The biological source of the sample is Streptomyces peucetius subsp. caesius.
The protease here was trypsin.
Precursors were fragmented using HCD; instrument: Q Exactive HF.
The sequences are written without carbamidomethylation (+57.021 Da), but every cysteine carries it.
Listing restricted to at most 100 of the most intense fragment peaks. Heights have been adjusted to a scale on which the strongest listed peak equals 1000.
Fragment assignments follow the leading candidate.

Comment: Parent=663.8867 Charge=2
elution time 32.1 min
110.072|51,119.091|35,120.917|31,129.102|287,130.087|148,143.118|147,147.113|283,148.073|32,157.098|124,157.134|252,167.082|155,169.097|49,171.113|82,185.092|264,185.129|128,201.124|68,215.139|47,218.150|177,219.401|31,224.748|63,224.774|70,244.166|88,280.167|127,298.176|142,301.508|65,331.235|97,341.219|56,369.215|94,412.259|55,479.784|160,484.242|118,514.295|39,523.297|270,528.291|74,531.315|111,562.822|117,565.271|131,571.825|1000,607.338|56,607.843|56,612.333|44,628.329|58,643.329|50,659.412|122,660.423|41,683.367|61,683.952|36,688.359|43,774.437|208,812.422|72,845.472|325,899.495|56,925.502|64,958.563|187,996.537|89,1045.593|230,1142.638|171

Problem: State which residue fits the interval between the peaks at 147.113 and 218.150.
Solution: Delta = 71.037; match: alanine (A) (residue mass 71.037).

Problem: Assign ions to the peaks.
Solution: y1 +K 147.113, y2 +A 218.150, y3 +L 331.235, y5 +AE 531.315, y6 +K 659.412, y7 +D 774.437, y8 +A 845.472, y9 +L 958.563, y9^2 479.784, y10 +S 1045.593, y10^2 523.297, y11 +P 1142.638, y11^2 571.825, y12^2 +A 607.338, b2 +LA 185.129, b4 +PS 369.215, b10 996.537, y1-H2O 129.102, y1-NH3 130.087, y2-NH3 201.124, y5-NH3 514.295, y11-H2O^2 562.822, a2 157.134, a4 341.219, internal PS-CO 157.098, internal PS-H2O 167.082, internal AP 169.097, internal PS 185.092, internal PSL-H2O 280.167, internal PSL 298.176, internal PSLAD 484.242, internal PSLADK 612.333, y12^2 iso1 607.843

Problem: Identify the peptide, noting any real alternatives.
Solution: LAPSLADKAELAK, 99%

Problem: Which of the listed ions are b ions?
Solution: b2, b4 and b10.

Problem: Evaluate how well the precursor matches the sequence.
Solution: That is an error of +2.5 ppm, since the calculated m/z is 663.8850.